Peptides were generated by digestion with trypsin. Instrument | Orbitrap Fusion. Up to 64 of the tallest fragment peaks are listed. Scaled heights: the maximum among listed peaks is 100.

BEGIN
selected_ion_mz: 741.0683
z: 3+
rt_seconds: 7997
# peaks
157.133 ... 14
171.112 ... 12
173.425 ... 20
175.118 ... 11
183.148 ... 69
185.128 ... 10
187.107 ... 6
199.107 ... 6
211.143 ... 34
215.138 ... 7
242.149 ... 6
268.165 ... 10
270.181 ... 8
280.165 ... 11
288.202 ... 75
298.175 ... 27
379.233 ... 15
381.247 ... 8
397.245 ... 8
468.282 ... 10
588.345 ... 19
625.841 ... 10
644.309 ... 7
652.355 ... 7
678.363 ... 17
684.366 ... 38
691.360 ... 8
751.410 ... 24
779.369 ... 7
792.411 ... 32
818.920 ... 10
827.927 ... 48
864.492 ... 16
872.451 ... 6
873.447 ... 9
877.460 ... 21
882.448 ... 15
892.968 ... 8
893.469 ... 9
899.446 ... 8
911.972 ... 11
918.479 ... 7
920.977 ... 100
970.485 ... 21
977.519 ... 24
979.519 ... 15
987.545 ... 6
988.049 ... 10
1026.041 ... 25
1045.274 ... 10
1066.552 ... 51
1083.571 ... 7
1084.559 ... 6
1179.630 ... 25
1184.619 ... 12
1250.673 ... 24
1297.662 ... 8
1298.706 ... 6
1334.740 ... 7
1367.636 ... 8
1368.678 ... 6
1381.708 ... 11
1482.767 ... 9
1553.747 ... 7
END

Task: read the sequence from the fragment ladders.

The precursor at m/z 741.0683 with charge 3+ has a neutral mass of 2220.183 Da.

y series read C-terminus first; origin at water plus a proton (19.018):
y1 175.118: +156.100 = R
y2 288.202: +113.084 = L/I
y 588.345: +300.143 = a stretch of undetermined residues
y 751.410: +163.065 = Y
y 864.492: +113.082 = L/I
y 979.519: +115.027 = D
y 1066.552: +87.033 = S
y 1179.630: +113.078 = L/I
y 1250.673: +71.043 = A
y 1381.708: +131.035 = M
y 1482.767: +101.059 = T
Going from the last y ion to the whole peptide (MH+): 738.42 = a stretch of undetermined residues

In the b series, reading runs from the N-terminus and begins at a proton (1.007):
b2 171.112: +170.105 = perhaps A + V, or G + L/I (order unknown)
b3 268.165: +97.053 = P
b4 381.247: +113.082 = L/I
b5 468.282: +87.035 = S

b 468.282 plus y 1482.767 differs from the neutral mass plus two protons by 271.15 = a stretch of undetermined residues

The steps fix [gap 170.105]PLS[gap 271.15]TMALSDLY[gap 300.143]LR, where a mass stands for residues that they leave open. I and L are not distinguished.

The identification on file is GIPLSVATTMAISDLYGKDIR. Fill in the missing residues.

170.105 = GI (calculated 170.106)
271.15 = VAT (calculated 271.153)
300.143 = GKD (calculated 300.143)
The whole peptide comes to 2220.182 Da, against 2220.183 measured.

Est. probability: 99%
Annotated peaks:
mz,ion
157.133,internal-AI-CO
171.112,b2
175.118,y1
183.148,internal-IP-CO
185.128,internal-AI
187.107,internal-SV
211.143,internal-IP
268.165,b3
280.165,internal-PLS-H2O
288.202,y2
298.175,internal-PLS
381.247,b4
397.245,internal-PLSV
468.282,b5
588.345,y5
625.841,y11²⁺
684.366,y19³⁺
691.360,y12²⁺
751.410,y6
792.411,y14²⁺
818.920,y15-H2O²⁺
827.927,y15²⁺
864.492,y7
877.460,y16²⁺
911.972,y17-H2O²⁺
920.977,y17²⁺
977.519,y18²⁺
979.519,y8
1026.041,y19²⁺
1066.552,y9
1179.630,y10
1250.673,y11
1381.708,y12
1482.767,y13